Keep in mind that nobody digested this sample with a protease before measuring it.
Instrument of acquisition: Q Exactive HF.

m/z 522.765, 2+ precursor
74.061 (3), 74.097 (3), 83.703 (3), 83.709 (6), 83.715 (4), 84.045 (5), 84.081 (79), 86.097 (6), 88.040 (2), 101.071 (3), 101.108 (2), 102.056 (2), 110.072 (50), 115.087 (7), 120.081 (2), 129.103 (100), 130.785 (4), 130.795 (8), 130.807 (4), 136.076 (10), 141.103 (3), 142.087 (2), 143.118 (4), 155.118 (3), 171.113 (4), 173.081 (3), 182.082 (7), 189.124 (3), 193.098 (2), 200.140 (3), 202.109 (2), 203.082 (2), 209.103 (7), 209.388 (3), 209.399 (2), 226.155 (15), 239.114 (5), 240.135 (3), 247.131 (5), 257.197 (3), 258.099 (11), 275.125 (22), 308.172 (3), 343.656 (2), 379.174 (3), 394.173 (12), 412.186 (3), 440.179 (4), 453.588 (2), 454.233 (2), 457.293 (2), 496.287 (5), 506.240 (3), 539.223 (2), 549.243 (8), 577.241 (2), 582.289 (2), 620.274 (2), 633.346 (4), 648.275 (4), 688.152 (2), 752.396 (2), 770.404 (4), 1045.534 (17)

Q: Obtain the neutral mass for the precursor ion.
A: The value is 1043.515 Da, the product of (m/z − 1.00728) and 2.

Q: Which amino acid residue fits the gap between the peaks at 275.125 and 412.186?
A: Measured gap 137.061 versus residue mass 137.059: a match to histidine (H).

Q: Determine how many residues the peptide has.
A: Number of residues: 9.

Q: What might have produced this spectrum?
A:
- HHHHHAVGL 0.99

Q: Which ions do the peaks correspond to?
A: y2 at 189.124, y5 at 496.287, y6 at 633.346, y7 at 770.404, y8++ at 454.233, b2 at 275.125, b3 at 412.186, b4 at 549.243, b5++ at 343.656, b6++ at 379.174, y2-H2O at 171.113, b3-H2O at 394.173, a2 at 247.131, int. HAV at 308.172, imm. L/I at 86.097, imm. H at 110.072

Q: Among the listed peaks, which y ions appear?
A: y2, y5, y6, y7 and y8.